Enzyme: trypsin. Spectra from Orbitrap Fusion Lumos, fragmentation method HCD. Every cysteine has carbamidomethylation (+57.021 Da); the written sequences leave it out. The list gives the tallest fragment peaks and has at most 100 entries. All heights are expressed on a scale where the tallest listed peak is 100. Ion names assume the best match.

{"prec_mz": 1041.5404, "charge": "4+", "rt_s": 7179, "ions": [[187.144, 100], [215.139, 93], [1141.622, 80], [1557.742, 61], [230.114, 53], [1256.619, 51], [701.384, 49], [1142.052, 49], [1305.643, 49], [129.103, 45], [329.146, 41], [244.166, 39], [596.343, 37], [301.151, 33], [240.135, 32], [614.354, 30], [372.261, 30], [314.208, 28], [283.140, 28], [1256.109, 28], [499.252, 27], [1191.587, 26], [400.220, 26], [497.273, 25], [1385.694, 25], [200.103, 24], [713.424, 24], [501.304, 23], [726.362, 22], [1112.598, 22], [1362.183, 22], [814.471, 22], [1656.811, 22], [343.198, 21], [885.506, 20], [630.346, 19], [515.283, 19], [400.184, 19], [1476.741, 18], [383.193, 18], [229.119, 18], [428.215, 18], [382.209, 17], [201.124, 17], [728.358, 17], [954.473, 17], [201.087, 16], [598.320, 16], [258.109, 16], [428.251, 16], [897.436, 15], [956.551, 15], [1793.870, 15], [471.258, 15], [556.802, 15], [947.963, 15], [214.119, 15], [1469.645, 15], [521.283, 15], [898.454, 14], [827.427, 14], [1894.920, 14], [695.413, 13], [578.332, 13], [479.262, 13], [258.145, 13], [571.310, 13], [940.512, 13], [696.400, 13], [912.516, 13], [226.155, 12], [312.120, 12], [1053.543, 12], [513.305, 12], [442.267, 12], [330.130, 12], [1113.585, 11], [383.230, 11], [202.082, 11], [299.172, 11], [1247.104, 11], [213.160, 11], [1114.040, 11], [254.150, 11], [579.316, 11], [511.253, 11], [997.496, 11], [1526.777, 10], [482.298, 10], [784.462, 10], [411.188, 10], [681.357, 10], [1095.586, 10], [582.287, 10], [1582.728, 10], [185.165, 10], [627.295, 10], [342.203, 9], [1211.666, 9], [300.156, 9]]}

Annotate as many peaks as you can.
{"244.17": "y2 +PK", "372.26": "y3 +K", "501.30": "y4 +E", "630.35": "y5 +E", "701.38": "y6 +A", "814.47": "y7 +I", "885.51": "y8 +A", "956.55": "y9 +A", "1141.62": "y11 +GQ", "571.31": "y11^2+", "1385.69": "y13 +EN[+0.9840]", "1557.74": "y15 +GD", "1656.81": "y16 +V", "1793.87": "y17 +H", "897.44": "y17^2+", "1894.92": "y18 +T", "947.96": "y18^2+", "997.50": "y19^2+ +V", "1142.05": "y22^2+ +GTM", "1191.59": "y23^2+ +V", "1256.11": "y24^2+ +E", "1305.64": "y25^2+ +V", "1362.18": "y26^2+ +I", "1476.74": "y28^2+ +TQ", "215.14": "b2 +TL", "314.21": "b3 +V", "428.25": "b4 +N", "515.28": "b5 +S", "614.35": "b6 +V", "713.42": "b7 +V", "784.46": "b8 +A", "912.52": "b9 +Q", "1112.60": "b11 +EA", "1211.67": "b12 +V", "129.10": "y1-18", "226.16": "y2-18", "1247.10": "y24-18^2+", "497.27": "b5-18", "596.34": "b6-18", "695.41": "b7-18", "696.40": "b7-17", "187.14": "a2", "185.17": "internal-LV-28", "200.10": "internal-AQ", "201.09": "internal-EA", "201.12": "internal-VT", "202.08": "internal-NS", "213.16": "internal-LV", "214.12": "internal-VN", "229.12": "internal-VE", "230.11": "internal-TQ", "240.14": "internal-EK-18", "258.11": "internal-QE", "258.15": "internal-EK", "283.14": "internal-VNS-18", "299.17": "internal-VAQ", "300.16": "internal-EAV", "301.15": "internal-VNS", "312.12": "internal-AEE-18", "329.15": "internal-AQE", "330.13": "internal-AEE", "342.20": "internal-IVE", "343.20": "internal-TQI", "400.18": "internal-AQEA", "400.22": "internal-VNSV", "428.22": "internal-VAQE", "442.27": "internal-VTQI", "1256.62": "y24^2+ M+1"}

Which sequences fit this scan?
TLVNSVVAQEAVTQIVEVGTMVTHVGDEN[+0.9840]GQAAIAEEKPK, 0.98

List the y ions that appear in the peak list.
y2, y3, y4, y5, y6, y7, y8, y9, y11, y13, y15, y16, y17, y18, y19, y22, y23, y24, y25, y26 and y28.

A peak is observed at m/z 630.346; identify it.
At m/z 630.346 the ion is y5, which denotes the last 5 residues (EEKPK), charge 1+.

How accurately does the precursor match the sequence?
By calculation the m/z is 1041.5349, which means an error of +5.3 ppm.